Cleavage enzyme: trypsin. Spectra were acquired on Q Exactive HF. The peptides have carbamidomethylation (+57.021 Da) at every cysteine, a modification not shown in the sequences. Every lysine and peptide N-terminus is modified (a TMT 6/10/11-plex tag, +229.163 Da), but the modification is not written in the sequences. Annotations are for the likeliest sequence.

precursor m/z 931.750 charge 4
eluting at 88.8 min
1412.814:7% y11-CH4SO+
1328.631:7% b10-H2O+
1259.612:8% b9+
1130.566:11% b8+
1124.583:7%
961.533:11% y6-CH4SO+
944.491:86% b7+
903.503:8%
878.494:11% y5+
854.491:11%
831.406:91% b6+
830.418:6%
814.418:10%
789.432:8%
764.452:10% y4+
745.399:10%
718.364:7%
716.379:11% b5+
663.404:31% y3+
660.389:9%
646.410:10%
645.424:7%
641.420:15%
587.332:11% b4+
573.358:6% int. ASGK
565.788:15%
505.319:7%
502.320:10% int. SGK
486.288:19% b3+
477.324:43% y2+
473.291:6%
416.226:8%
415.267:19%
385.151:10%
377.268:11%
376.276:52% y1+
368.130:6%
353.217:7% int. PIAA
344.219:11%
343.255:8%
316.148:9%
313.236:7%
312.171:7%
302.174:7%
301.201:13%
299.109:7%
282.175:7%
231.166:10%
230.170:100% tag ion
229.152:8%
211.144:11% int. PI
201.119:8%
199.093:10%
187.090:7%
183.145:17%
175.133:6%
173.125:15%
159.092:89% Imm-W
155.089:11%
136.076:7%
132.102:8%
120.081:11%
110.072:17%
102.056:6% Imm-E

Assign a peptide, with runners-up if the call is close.
NAATEDLWESLESASGKPIAAVM(ox)NTWTK
Certainty: 99%

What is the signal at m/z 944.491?
Peak at m/z 944.491, assigned b7+: the first 7 residues (NAATEDL), charge 1+.

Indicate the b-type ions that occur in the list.
b3, b4, b5, b6, b7, b8 and b9.

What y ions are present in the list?
y1, y2, y3, y4 and y5.